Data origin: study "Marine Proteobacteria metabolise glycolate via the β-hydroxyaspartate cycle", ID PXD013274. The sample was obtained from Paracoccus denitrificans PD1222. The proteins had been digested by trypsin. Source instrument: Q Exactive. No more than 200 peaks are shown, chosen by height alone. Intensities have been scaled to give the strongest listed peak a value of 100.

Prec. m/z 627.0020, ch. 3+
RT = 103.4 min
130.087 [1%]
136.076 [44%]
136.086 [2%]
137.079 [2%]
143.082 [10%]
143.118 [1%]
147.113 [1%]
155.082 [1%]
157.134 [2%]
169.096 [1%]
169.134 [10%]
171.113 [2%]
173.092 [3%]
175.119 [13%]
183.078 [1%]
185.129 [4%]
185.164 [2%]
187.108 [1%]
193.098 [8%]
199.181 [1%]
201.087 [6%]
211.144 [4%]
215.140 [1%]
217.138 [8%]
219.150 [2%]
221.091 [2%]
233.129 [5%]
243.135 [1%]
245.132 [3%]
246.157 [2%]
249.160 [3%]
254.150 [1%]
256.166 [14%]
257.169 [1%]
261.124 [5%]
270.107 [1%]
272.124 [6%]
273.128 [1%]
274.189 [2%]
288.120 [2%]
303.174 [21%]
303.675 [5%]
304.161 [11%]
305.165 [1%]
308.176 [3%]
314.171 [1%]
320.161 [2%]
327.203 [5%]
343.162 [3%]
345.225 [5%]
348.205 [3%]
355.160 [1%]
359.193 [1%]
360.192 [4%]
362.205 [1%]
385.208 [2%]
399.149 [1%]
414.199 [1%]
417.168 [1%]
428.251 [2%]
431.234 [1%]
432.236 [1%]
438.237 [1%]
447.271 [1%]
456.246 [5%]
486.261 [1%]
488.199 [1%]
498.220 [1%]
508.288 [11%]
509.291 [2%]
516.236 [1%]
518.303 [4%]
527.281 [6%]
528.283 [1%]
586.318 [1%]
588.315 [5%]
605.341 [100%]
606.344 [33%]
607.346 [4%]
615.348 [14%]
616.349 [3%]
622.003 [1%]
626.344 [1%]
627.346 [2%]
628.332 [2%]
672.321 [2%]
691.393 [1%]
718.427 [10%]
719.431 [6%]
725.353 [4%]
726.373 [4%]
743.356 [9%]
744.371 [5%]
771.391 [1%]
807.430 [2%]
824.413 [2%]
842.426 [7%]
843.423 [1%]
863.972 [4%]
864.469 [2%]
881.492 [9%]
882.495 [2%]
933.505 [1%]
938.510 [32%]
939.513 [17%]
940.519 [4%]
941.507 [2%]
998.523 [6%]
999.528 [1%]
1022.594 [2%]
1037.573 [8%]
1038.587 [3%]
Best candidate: AALAEATDVVGYIPYVAR (99%)
Modifications: none; Molecular formula: C86H135N21O26; Precursor error: -2.4 ppm; Matched intensity: 78%; Backbone bonds with an ion: 15 of 17; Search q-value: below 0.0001; Protein match: Precorrin-3 methyltransferase (Pden_2536, A1B529)
Identified fragments: y1 175.119; y2 246.157; y3 345.225; y4 508.288; y5 605.341; y5²⁺ 303.174; y6 718.427; y7 881.492; y8 938.510; y9 1037.573; b2 143.082; b3 256.166; b4 327.203; b5 456.246; b6 527.281; b8 743.356; b9 842.426; b11 998.523; y5-NH3 588.315; b5-H2O 438.237; b8-H2O 725.353; b9-H2O 824.413; a5 428.251; internal VA-CO 143.118; internal AT-H2O 155.082; internal AL-CO 157.134; internal VA 171.113; internal AT 173.092; internal AE-H2O 183.078; internal AL 185.129; internal GY-CO 193.098; internal AE 201.087; internal IP 211.144; internal GY 221.091; internal PY-CO 233.129; internal PY 261.124; internal ATD-H2O 270.107; internal AEA 272.124; internal ATD 288.120; internal LAE 314.171; internal VGY 320.161; internal PYV 360.192; internal ALAE 385.208; Imm-Y 136.076; Imm-Y isotope 137.079; b3 isotope 257.169; internal AEA isotope 273.128; y5²⁺ isotope 303.675; y4 isotope 509.291; b6 isotope 528.283; y5 isotope 606.344; y5 2nd isotope 607.346; y6 isotope 719.431; b9 isotope 843.423; y7 isotope 882.495; y8 isotope 939.513; y8 2nd isotope 940.519; b11 isotope 999.528